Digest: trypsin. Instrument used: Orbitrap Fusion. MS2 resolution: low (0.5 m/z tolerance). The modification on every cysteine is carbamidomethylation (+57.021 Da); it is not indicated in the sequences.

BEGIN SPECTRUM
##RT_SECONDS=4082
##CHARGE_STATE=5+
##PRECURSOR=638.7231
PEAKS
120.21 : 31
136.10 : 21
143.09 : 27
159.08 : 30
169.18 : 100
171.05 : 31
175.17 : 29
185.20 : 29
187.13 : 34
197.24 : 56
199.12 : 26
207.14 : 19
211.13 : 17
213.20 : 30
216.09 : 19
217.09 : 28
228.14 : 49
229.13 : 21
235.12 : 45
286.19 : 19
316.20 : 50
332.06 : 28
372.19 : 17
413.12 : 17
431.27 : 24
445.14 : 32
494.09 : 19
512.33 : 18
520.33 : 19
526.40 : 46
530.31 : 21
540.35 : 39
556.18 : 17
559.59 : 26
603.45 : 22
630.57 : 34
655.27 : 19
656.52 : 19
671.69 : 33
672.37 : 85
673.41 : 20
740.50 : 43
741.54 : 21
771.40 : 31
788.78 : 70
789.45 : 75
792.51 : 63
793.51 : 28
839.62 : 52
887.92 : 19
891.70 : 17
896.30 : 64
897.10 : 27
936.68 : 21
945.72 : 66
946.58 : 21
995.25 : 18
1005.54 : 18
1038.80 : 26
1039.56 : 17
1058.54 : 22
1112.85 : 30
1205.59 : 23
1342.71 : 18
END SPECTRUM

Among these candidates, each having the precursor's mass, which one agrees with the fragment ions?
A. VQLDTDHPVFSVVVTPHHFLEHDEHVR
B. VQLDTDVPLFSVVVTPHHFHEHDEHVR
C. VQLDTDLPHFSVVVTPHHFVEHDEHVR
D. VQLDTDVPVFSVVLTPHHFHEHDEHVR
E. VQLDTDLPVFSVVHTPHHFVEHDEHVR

Answer: D (VQLDTDVPVFSVVLTPHHFHEHDEHVR). Count the b and y ions that match: 9 for A, 19 for B, 8 for C, 25 for D and 8 for E.

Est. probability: 0.99
Peak annotations:
immonium F 120.21
y1 175.17
b2-NH3 211.13
b2 228.14
y4 540.35
y9++ 603.45
y5 655.27
b6 672.37
b6 M+1 673.41
y11++ 740.50
b7 771.40
y6 792.51
y6 M+1 793.51
y13++ 839.62
y14++ 896.30
y15-H2O++ 936.68
y15++ 945.72
y16++ 995.25
y17++ 1038.80
y8 1058.54
y9 1205.59
y10 1342.71